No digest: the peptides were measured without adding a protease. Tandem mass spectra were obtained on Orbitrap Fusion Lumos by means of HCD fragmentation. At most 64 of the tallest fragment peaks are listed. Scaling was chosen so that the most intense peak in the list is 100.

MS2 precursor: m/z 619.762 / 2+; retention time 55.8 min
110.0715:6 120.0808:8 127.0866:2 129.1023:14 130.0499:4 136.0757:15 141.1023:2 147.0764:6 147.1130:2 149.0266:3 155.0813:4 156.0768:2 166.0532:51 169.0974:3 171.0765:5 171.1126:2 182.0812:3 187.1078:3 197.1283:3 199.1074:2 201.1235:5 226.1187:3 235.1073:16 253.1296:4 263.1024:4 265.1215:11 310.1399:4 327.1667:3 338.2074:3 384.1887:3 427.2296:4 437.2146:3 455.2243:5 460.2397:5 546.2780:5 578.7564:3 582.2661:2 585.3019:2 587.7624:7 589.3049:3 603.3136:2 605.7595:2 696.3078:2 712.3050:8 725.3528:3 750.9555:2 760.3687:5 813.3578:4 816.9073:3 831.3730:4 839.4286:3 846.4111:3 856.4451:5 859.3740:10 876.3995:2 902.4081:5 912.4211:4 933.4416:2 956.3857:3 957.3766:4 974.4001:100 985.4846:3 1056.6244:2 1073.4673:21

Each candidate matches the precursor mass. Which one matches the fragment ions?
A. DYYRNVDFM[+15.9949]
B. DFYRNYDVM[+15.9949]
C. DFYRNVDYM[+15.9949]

B - DFYRNYDVM[+15.9949]. b and y ions matched in the spectrum: 3 for A, 9 for B and 6 for C.

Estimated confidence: 99%
Peak assignments: Imm-F at 120.08, Imm-Y at 136.08, y(1) at 166.05, y(2)-64 at 201.12, a(2) at 235.11, b(2) at 263.10, y(2) at 265.12, b(4) at 582.27, precursor-64^2 at 587.76, b(5) at 696.31, y(6) at 813.36, a(6) at 831.37, b(6) at 859.37, y(7)-64 at 912.42, b(7)-18 at 956.39, b(7)-17 at 957.38, b(7) at 974.40, b(8) at 1073.47